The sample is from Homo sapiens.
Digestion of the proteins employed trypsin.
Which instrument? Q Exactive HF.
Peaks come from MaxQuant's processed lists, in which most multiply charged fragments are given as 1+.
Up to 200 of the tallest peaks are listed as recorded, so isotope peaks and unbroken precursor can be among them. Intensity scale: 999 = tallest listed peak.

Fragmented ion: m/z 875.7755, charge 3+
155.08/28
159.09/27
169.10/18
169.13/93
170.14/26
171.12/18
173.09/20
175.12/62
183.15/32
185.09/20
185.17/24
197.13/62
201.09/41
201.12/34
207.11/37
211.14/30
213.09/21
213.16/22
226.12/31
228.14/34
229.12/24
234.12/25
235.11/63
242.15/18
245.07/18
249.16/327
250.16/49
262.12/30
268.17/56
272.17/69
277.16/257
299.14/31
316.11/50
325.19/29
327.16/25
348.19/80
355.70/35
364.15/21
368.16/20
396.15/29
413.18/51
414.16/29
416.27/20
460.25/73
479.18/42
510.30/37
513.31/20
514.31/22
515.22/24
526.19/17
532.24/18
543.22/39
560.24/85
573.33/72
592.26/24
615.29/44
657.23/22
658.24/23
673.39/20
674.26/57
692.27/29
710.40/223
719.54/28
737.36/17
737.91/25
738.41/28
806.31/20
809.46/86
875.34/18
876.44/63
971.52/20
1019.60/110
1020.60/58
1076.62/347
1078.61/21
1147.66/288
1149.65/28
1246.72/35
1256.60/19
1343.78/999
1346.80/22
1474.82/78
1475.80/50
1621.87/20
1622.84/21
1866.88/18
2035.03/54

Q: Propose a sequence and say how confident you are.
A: IYAEDPSNNFMPVAGPLVHLSTPR - firm, 99%

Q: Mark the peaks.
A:
ion	m/z
internal GP	155.08
internal PV-CO	169.13
internal PV-CO isotope	170.14
internal AE-CO	173.09
y(1)	175.12
internal PL-CO	183.15
internal PS	185.09
internal LV-CO	185.17
internal PV	197.13
internal AE	201.09
internal LS	201.12
internal YA-CO	207.11
internal PL	211.14
internal DP	213.09
internal LV	213.16
internal AGP	226.12
internal VAG	228.14
internal NF-CO	234.12
internal YA	235.11
a(2)	249.16
a(2) isotope	250.16
internal NF	262.12
internal PVA	268.17
y(2)	272.17
b(2)	277.16
internal PSN	299.14
internal AED	316.11
internal PVAG	325.19
b(3)	348.19
y(6)^2	355.70
internal YAE	364.15
internal PSNN	413.18
y(4)	460.25
internal YAED	479.18
y(9)^2	510.30
internal PSNNF	560.24
y(5)	573.33
b(5)	592.26
y(6)	710.40
y(14)^2	737.91
y(7)	809.46
y(9)	1019.60
y(10)	1076.62
y(11)	1147.66
y(12)	1246.72
y(23)^2	1256.60
y(13)	1343.78
y(14)	1474.82
y(15)	1621.87

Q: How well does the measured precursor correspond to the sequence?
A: The deviation from the calculated m/z of 875.7758 is -0.4 ppm.

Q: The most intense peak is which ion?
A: mz=1343.78; ion=y(13); description=the last 13 residues (PVAGPLVHLSTPR), charge 1+

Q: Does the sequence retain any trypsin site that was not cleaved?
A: None.

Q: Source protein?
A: Methylcrotonoyl-CoA carboxylase subunit alpha, mitochondrial (MCCC1, Q96RQ3), residues 386 to 409.